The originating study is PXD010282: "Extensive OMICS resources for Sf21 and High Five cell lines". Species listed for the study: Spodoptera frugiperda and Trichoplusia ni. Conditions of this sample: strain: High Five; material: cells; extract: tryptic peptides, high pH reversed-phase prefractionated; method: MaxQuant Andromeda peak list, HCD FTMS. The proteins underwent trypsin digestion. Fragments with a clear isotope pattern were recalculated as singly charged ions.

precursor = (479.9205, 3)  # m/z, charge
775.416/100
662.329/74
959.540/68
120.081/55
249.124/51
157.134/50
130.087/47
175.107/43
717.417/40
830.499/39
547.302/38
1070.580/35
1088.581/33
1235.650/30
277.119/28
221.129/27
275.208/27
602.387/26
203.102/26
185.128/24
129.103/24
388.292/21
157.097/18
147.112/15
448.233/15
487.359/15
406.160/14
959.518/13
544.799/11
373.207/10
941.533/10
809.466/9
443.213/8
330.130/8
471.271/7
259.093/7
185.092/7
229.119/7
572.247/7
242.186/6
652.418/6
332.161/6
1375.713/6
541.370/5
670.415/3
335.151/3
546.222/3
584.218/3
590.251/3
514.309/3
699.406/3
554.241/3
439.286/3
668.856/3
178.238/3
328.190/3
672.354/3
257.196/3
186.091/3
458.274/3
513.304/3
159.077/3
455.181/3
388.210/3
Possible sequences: {"TTFEELDDVIKK": 0.99}
Molecular formula: C64H104N14O23
Calculated mass: 1436.7399 Da
Precursor error: -0.1 ppm
Bond coverage: 11 of 11
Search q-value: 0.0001
Protein: Protein seele isoform X1 (LOC113504346, A0A7E5WQI5)
Neutral mass: 1436.740 Da
Order not shown by the fragments: none
Peak identities: imm(F) at 120.081, y1-H2O+ at 129.103, y1-NH3+ at 130.087, y1+ at 147.112, a2+ at 175.107, b2-H2O+ at 185.092, b2+ at 203.102, int TF-CO at 221.129, int LD at 229.119, int IK at 242.186, int TF at 249.124, y2-H2O+ at 257.196, int EE at 259.093, y2+ at 275.208, int FE at 277.119, int DDV at 330.130, b3-H2O+ at 332.161, y3+ at 388.292, int FEE at 406.160, int LDDV at 443.213, y8-H2O++ at 471.271, y4+ at 487.359, y9++ at 544.799, b5-H2O+ at 590.251, y5+ at 602.387, y11++ at 668.856, y6-H2O+ at 699.406, y6+ at 717.417, y7+ at 830.499, y8-H2O+ at 941.533, y8+ at 959.540, y9-H2O+ at 1070.580, y9+ at 1088.581, y10+ at 1235.650